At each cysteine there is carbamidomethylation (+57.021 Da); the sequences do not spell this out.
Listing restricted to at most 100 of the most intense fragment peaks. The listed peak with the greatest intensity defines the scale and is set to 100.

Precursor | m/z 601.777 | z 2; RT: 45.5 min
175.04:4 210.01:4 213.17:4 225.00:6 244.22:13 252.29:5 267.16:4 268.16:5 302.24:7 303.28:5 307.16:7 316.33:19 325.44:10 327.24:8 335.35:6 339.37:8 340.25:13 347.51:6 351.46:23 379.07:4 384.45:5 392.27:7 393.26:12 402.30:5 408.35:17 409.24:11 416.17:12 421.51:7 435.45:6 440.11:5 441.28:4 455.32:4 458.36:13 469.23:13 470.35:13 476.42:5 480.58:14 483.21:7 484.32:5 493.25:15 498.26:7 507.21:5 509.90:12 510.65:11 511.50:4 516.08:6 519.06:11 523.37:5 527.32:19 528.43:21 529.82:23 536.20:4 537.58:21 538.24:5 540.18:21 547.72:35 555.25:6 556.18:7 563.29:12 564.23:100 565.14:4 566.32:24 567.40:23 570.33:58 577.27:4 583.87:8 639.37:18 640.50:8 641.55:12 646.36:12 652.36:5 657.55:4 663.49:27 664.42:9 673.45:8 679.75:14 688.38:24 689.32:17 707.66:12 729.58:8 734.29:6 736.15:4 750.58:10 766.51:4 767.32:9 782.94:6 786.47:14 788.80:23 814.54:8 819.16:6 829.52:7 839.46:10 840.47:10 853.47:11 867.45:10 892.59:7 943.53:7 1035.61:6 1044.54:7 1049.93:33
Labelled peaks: y1 (175.04); b3 (340.25); y3 (393.26); b4 (469.23); y4 (507.21); b5-NH3 (523.37); b5 (540.18); y5 (564.23); y5 iso1 (565.14); b6 (639.37); b6 iso1 (640.50); y6-NH3 (646.36); y6 (663.49); y6 iso1 (664.42); y7 (734.29)
Interpretation: (pyro)-QLDEAVGNM(ox)AR (confidence 0.99)
Modifications: cyclisation to pyroglutamate on the N-terminus and oxidation on M9 | Chemical formula: C48H79N15O19S | Calculated monoisotopic mass: 1201.5397 Da | Bond coverage: 7 of 10 | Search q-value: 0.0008 | Source protein: A-kinase anchoring protein 4 (AKAP4, A0A286ZWH7) | Position in protein: 842-852 | Protein's organism: Sus scrofa | Neutral mass: 1201.539 Da

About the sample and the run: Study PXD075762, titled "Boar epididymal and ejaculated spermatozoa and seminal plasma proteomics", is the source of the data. The sample is from Sus scrofa domesticus. Recorded for this sample: strain: Pietrain; material: epididymal spermatozoa; health: mature fertile; fraction: gel band 20; extract: SDS extraction, SDS-PAGE in-gel tryptic digest. The protease here was trypsin. MS/MS on LTQ Orbitrap Velos, fragmentation by CID. Low-resolution MS/MS; allow 0.5 m/z on fragment masses.